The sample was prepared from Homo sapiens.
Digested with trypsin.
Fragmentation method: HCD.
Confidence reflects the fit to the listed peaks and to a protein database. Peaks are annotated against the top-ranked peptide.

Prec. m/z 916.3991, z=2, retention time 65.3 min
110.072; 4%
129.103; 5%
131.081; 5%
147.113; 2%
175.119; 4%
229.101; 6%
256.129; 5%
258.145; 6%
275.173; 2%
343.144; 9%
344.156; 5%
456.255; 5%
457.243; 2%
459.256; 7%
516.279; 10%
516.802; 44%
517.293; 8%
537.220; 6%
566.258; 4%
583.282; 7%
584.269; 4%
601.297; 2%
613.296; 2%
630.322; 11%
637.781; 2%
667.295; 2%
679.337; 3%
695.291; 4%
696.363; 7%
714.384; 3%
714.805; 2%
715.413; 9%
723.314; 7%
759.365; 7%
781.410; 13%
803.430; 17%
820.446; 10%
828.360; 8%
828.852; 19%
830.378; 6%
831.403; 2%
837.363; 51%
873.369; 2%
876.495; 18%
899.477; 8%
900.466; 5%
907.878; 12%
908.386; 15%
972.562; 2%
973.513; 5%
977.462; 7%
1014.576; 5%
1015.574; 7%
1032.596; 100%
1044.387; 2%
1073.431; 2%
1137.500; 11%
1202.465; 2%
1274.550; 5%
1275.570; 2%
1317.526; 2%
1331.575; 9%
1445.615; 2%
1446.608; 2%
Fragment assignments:
m/z 147.113: y1
m/z 275.173: y2
m/z 459.256: y4
m/z 516.279: y5
m/z 630.322: y6
m/z 759.365: y7
m/z 977.462: y9
m/z 1137.500: y10
m/z 1274.550: y11
m/z 637.781: y11^2+
m/z 1331.575: y12
m/z 1445.615: y13
m/z 723.314: y13^2+
m/z 837.363: y15^2+
m/z 256.129: b3
m/z 695.291: b7
m/z 1073.431: b10
m/z 537.220: b10^2+
m/z 1202.465: b11
m/z 129.103: y1-18
m/z 258.145: y2-17
m/z 613.296: y6-17
m/z 714.805: y13-17^2+
m/z 828.360: y15-18^2+
m/z 828.852: y15-17^2+
m/z 131.081: a2
m/z 667.295: a7
m/z 907.878: precursor-17^2+
m/z 343.144: int PMN
m/z 110.072: H immonium
m/z 908.386: precursor-17^2+ isotope
m/z 1446.608: y13 isotope
First choice: SAPMNGHC(+57.02)FAENGPSQK
Conf.: 99%
PTMs: carbamidomethylation on C8
Chemical formula: C75H114N24O26S2
Monoisotopic mass: 1830.7778 Da
Error: +3.2 ppm
Intensity explained: 43%
Backbone bonds with an ion: 13 of 16
Source protein: ERBB receptor feedback inhibitor 1 (ERRFI1, Q9UJM3)
Position in protein: 73-89
Taxon: Homo sapiens